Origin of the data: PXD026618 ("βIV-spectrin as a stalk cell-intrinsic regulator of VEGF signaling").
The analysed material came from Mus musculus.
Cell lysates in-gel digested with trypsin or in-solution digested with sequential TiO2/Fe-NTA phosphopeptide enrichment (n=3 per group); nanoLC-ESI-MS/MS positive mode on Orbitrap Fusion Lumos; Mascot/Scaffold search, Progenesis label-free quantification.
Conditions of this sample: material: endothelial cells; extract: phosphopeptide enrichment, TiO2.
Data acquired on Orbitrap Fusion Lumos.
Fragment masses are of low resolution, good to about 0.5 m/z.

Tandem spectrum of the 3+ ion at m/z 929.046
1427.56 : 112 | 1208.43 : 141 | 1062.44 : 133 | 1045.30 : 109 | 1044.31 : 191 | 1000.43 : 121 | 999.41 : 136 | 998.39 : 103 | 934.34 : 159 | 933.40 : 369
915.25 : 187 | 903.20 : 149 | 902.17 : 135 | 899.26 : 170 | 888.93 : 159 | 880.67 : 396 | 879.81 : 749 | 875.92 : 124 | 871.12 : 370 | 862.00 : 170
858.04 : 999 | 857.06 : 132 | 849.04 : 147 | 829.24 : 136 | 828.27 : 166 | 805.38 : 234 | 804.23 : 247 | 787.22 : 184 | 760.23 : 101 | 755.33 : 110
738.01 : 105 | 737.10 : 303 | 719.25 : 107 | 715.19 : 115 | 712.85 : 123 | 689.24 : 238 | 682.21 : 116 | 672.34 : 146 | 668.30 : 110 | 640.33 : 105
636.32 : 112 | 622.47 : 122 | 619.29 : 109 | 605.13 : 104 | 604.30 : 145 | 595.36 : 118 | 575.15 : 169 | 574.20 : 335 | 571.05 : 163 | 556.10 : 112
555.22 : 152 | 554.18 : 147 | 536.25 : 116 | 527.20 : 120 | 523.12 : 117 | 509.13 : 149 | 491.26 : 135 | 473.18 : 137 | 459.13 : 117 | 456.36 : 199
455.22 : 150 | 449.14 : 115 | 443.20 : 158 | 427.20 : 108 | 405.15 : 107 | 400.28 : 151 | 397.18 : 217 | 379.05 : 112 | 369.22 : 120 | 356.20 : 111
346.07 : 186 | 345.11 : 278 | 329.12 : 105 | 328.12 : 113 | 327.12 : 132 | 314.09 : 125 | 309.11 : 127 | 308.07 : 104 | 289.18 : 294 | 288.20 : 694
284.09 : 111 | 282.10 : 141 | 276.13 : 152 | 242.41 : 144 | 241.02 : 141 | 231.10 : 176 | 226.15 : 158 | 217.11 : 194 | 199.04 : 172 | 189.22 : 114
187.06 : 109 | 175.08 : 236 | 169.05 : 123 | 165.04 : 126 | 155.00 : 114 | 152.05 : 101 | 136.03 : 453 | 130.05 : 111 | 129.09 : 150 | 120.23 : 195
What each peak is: y2 276.13, y3 443.20, y4 571.05, y5 672.34, y6 787.22, y7 902.17, b5 456.36, b6 527.20, b7 640.33, b8 755.33, y1-H2O 129.09, y4-H3PO4 473.18, y4-NH3 554.18, y5-H3PO4 574.20, y6-H3PO4 689.24, y10-H3PO4 1208.43, b3-H2O 284.09, y3-H3PO4 or y6-H3PO4²⁺ 345.11, y8-H3PO4 or b17-H2O²⁺ 933.40, Imm-F 120.23, Imm-Y 136.03, y5-H3PO4 M+1 575.15
Best match: LSTGPALDSEYSEEFQEDDTQS[+79.9663]EK
Est. probability: 95%
PTMs: phosphorylation on S22
Explained intensity: 24%
Species: Mus musculus
Measured neutral mass: 2784.116 Da
Residues whose order the peaks leave open: L1-P5, S9-E17, E23-K24